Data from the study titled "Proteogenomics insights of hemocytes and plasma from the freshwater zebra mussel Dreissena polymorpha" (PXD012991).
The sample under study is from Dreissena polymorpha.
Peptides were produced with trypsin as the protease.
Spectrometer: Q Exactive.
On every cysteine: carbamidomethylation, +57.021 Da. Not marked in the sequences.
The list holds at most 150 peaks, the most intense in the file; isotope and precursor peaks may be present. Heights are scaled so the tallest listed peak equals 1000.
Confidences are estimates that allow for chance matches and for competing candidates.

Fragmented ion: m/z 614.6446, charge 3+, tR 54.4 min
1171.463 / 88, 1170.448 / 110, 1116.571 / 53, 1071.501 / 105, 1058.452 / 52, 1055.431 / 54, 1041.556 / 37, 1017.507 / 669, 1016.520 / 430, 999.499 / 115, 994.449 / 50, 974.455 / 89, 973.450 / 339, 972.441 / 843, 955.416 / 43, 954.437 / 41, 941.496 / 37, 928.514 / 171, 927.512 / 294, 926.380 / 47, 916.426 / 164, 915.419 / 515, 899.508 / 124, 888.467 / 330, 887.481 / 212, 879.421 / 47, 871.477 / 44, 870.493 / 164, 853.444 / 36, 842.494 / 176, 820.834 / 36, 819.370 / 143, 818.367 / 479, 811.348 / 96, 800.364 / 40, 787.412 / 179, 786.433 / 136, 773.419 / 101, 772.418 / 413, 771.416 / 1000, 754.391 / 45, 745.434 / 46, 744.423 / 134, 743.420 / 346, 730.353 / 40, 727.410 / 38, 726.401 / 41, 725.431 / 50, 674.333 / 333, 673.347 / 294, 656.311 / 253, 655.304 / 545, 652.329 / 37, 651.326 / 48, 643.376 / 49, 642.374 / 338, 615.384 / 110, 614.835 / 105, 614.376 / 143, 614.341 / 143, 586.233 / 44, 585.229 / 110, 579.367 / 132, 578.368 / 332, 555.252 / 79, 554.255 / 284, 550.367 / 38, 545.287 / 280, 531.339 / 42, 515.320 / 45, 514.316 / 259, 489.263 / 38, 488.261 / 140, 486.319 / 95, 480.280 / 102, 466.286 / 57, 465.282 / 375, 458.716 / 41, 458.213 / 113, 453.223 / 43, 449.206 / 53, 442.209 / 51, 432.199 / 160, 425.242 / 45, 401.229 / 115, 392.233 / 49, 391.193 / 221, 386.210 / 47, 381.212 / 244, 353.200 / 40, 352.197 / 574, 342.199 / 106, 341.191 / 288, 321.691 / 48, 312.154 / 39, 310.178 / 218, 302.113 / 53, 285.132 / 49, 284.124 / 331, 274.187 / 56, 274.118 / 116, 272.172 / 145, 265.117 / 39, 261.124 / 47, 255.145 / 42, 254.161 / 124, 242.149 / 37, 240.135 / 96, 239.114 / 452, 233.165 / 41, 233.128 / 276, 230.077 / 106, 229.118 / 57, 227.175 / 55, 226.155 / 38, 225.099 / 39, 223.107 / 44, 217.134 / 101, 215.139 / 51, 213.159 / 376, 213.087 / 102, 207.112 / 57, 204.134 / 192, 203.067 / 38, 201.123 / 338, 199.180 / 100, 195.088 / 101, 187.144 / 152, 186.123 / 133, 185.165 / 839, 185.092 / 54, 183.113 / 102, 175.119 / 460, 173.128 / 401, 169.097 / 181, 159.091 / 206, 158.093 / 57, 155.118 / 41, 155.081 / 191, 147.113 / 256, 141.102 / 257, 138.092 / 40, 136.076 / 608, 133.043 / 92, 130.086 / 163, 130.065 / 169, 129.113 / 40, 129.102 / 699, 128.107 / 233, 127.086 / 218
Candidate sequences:
- RPFLQEVGPYTYSER	confident, 99%
PTMs: none | Molecular formula: C84H124N22O25 | Calculated monoisotopic mass: 1840.9108 Da | Precursor error: +0.6 ppm | Backbone bonds with an ion: 12 of 14 | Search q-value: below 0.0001 | Protein match: Scavenger receptor class B member 1 (DPMN_097738, A0A9D4LDU4) | Order taken from the database: R1-P2, S13-E14
Labelled peaks: y1 175.12, y3 391.19, y4 554.26, y5 655.30, y6 818.37, y7 915.42, y7(2+) 458.21, y8 972.44, y9 1071.50, b2 254.16, b3 401.23, b4 514.32, b5 642.37, b5(2+) 321.69, b6 771.42, b6(2+) 386.21, b7 870.49, b8 927.51, y1-NH3 158.09, y6-H2O 800.36, y7-H2O(2+) 449.21, y8-H2O 954.44, y8-NH3 955.42, b6-NH3 754.39, a1 129.11, a4 486.32, a5 614.38, a6 743.42, a8 899.51, imm Y 136.08, y7(2+) isotope 458.72, b4 isotope 515.32, a5 isotope 615.38, b5 isotope 643.38, y5 isotope 656.31, a6 isotope 744.42, b6 isotope 772.42, b6 2nd isotope 773.42, y6 isotope 819.37, y7 isotope 916.43, b8 isotope 928.51, y8 isotope 973.45, y8 2nd isotope 974.46